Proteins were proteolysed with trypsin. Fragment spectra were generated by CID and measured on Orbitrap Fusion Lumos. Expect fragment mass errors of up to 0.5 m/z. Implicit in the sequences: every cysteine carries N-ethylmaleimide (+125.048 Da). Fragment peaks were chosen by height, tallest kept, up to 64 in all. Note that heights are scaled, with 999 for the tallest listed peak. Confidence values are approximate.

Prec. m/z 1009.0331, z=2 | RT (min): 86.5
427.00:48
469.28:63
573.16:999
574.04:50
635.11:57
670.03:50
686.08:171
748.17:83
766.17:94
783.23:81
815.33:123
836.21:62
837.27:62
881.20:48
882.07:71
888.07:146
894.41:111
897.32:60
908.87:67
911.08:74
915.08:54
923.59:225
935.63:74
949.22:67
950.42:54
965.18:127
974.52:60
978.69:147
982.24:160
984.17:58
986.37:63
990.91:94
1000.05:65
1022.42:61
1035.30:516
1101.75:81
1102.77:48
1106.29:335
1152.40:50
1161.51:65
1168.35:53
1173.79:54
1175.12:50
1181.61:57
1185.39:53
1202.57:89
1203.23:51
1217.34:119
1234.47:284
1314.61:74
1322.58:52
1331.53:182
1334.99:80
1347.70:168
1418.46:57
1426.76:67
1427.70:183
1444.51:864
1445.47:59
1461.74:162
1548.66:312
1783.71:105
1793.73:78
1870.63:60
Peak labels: 573.16: y5; 1444.51: b15; 1035.30: y9; 1106.29: y10; 1548.66: y14; 1234.47: y11; 1427.70: b15-17; 1331.53: b14; 686.08: y6; 1347.70: y12; 1461.74: y13; 982.24: b11; 965.18: b11-17 or y19-17^2+; 815.33: y7; 1217.34: y11-17; 894.41: b10-17; 1783.71: b18; 766.17: b9-17; 1202.57: b13; 783.23: b9; 1314.61: b14-17; 1426.76: b15-18; 1000.05: precursor-18^2+; 469.28: b6; 1022.42: b12-17; 1870.63: b19; 1445.47: b15 iso1; 1185.39: b13-17; 574.04: y5 iso1; 670.03: b8
Assignment: AVAGGISNIQAGYEIPELSK
Confidence in the match: firm
Competing matches: n/a
Calculated mass: 2016.0528 Da
Matched intensity: 70%
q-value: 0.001
Cleavage: one end was not made by the enzyme
Order taken from the database: A1-I6, G12-Y13, P16-L18